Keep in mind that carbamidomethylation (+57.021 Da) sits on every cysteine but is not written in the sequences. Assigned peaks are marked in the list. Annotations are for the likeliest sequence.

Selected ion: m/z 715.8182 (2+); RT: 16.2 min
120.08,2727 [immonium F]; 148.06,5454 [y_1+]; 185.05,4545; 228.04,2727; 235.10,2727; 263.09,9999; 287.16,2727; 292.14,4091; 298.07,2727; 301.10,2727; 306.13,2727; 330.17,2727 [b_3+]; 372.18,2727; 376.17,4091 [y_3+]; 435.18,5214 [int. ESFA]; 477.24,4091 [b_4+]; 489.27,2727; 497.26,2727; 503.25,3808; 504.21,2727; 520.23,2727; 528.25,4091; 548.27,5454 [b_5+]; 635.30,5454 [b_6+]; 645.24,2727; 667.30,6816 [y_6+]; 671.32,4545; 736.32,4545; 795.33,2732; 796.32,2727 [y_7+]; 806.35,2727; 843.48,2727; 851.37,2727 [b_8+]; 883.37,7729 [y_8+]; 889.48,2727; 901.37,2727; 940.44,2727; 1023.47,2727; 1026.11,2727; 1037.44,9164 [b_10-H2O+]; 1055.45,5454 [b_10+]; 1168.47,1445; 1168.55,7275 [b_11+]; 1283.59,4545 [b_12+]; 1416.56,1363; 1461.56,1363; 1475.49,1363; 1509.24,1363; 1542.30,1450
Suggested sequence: LESFASESGFLDE (confident, 99%)
Error: -2.1 ppm; Intensity explained: 45%; Bond coverage: 9 of 12; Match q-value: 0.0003; Peptide ends: one end was not made by the enzyme

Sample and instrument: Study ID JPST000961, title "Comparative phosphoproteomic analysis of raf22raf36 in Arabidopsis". organism=Arabidopsis thaliana. The protease used was trypsin. Instrument | TripleTOF 5600.